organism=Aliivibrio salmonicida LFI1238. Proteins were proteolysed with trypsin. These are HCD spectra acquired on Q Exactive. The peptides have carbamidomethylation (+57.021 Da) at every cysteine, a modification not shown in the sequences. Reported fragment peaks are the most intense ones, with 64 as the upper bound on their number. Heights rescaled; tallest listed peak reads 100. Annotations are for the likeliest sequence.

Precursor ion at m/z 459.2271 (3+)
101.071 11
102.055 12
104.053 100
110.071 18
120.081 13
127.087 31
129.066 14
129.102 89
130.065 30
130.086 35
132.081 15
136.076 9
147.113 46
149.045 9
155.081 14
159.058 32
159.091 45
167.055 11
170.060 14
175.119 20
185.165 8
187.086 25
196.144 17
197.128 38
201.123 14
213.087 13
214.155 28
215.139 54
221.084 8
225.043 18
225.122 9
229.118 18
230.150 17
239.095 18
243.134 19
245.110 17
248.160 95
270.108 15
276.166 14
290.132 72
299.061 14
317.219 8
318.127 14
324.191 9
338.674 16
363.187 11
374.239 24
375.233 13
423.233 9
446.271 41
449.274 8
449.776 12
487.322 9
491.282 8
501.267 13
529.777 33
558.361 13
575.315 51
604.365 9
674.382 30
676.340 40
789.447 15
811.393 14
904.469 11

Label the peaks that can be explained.
imm(Q) at 101.07; imm(M) at 104.05; y1-H2O at 129.10; y1-NH3 at 130.09; y1 at 147.11; imm(W) at 159.09; y2-H2O at 230.15; y2 at 248.16; GPD internal at 270.11; a2 at 290.13; b2 at 318.13; y3 at 363.19; y4 at 491.28; y9++ at 501.27; y10++ at 529.78; y5 at 604.37; y7 at 789.45; y8 at 904.47

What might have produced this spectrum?
MWGPDGQLKDTK [almost certain]
Another precursor seems to contribute: ELVEAVTR (2+, m/z 458.76): y1 at 175.12; b2 at 243.13; y2 at 276.17; y3 at 375.23; y4 at 446.27; y5 at 575.32; y6 at 674.38